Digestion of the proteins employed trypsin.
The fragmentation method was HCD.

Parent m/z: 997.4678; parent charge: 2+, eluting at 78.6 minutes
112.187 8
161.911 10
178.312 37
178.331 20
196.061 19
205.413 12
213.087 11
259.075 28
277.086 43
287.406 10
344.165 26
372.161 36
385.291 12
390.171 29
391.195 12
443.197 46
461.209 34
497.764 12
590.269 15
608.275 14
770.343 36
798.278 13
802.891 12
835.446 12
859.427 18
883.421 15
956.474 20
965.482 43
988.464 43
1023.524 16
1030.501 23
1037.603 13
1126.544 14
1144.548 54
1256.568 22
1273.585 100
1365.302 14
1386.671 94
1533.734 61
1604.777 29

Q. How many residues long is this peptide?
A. The peptide has 16 residues.

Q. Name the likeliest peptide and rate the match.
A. EM[Oxidation]IAFIENFINNEEHK [99%]

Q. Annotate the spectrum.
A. 213.087 b2-CH4SO, 259.075 b2-H2O, 277.086 b2, 372.161 b3-H2O, 390.171 b3, 443.197 b4-H2O, 461.209 b4, 590.269 b5-H2O, 608.275 b5, 770.343 y6, 802.891 y13++, 859.427 y14++, 883.421 y7, 988.464 precursor-H2O++, 1030.501 y8, 1126.544 y9-H2O, 1144.548 y9, 1256.568 y10-NH3, 1273.585 y10, 1386.671 y11, 1533.734 y12, 1604.777 y13

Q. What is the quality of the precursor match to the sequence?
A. Calculated m/z: 997.4698; error: -2.0 ppm.

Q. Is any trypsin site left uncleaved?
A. None.

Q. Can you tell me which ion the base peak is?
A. It is y10 at m/z 1273.585: the last 10 residues (ENFINNEEHK), charge 1+.

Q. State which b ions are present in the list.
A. b2, b3, b4 and b5.